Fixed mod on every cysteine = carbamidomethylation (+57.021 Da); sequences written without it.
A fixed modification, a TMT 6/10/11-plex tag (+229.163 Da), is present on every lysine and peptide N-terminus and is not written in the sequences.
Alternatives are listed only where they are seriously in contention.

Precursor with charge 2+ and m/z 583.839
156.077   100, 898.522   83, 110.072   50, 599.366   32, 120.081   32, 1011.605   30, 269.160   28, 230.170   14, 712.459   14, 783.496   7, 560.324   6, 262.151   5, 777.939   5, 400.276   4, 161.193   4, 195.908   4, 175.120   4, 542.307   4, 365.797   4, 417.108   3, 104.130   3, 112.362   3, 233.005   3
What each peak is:
m/z 156.077: y1
m/z 898.522: b7
m/z 110.072: imm(H)
m/z 599.366: b4
m/z 1011.605: b8
m/z 269.160: y2
m/z 230.170: intact tag
m/z 712.459: b5
m/z 783.496: b6
m/z 400.276: b2
Rank 1: LGAQLADLH (0.99)
Elemental formula: C49[13C]4H88N13[15N]O15 | Protein: Ketosamine-3-kinase (FN3KRP, Q9HA64) | Precursor neutral mass: 1165.663 Da | Peptide ends: one end was not made by the enzyme | Order not fixed by the main ion series: L1-G2, A3-Q4

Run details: The sample was sourced from Homo sapiens. Recorded for this sample: material: lysate mix of HEK293, K-562, HepG2 cells and placenta; method: kinobeads pull-down, TMT labelled. The protease used was trypsin.